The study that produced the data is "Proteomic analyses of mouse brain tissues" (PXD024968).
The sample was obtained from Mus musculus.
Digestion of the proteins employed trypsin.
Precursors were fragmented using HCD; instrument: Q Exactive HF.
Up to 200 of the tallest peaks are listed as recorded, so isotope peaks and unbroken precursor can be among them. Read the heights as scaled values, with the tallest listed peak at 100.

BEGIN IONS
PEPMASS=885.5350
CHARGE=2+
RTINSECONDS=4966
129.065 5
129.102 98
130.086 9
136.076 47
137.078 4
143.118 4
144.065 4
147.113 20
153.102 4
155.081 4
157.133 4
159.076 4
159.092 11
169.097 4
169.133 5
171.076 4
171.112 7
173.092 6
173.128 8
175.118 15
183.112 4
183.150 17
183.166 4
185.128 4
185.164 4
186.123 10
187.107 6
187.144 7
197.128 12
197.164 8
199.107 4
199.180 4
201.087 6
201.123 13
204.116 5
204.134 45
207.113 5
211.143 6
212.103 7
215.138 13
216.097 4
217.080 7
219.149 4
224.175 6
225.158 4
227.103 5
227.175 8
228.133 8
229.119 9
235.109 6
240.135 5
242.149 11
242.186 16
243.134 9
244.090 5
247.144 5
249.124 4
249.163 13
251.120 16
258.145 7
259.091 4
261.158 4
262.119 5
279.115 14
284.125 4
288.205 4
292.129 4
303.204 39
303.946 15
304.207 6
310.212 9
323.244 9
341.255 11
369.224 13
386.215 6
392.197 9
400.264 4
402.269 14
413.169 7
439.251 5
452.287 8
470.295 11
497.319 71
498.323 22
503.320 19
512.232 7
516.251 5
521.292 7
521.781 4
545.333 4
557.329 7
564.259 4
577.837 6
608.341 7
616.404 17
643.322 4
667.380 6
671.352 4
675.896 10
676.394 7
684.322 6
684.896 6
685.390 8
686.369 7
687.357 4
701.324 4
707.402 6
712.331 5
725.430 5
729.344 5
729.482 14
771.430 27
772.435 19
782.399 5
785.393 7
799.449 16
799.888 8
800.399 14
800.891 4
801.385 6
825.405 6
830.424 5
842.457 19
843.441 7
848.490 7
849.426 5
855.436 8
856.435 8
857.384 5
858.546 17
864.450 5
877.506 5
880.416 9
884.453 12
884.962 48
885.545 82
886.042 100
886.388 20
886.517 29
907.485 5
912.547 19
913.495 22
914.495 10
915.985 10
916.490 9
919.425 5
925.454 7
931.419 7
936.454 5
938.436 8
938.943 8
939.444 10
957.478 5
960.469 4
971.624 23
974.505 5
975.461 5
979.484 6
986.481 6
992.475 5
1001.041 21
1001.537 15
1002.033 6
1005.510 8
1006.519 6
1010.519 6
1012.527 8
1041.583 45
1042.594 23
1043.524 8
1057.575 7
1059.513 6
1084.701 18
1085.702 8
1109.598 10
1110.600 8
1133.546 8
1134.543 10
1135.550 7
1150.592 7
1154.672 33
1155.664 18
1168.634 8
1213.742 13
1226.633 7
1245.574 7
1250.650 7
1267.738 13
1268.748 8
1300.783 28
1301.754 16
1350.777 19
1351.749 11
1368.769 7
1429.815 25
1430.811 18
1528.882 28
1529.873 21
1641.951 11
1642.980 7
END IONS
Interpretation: KLVESELLEILTVVGK
Chance of being right: 99%
Other possibilities: none close
Monoisotopic mass: 1769.0550 Da
Matched intensity: 39%
Backbone bonds with an ion: 15 of 15
Precursor neutral mass: 1769.055 Da
Residues whose order the peaks leave open: none
Matched peaks:
y1-H2O 129.102
y1-NH3 130.086
y1 147.113
TV-CO internal 173.128
TV-H2O internal 183.112
y2-H2O 186.123
y2-NH3 187.107
LT-CO internal 187.144
LT-H2O internal 197.128
LL-CO internal 199.180
TV internal 201.123
y2 204.134
LT internal 215.138
ES internal 217.080
b2-H2O 224.175
b2-NH3 225.158
LL internal 227.175
VE internal 229.119
b2 242.186
EL internal 243.134
y3 303.204
y3 13C 304.207
b3-H2O 323.244
b3 341.255
y4 402.269
b4-H2O 452.287
b4 470.295
y5 503.320
b9++ 521.292
b5 557.329
b10++ 577.837
y6 616.404
b12-H2O++ 675.896
b12-H2O++ 13C 676.394
b12++ 684.896
b6 686.369
b13-H2O++ 725.430
y7 729.482
b7 799.449
y8 858.546
b8 912.547
y9 971.624
b9 1041.583
b9 13C 1042.594
y10 1084.701
y10 13C 1085.702
b10 1154.672
y11 1213.742
b11 1267.738
b11 13C 1268.748
y12 1300.783
b12-H2O 1350.777
b12-NH3 1351.749
y13 1429.815
y13 13C 1430.811
y14 1528.882
y14 13C 1529.873
y15 1641.951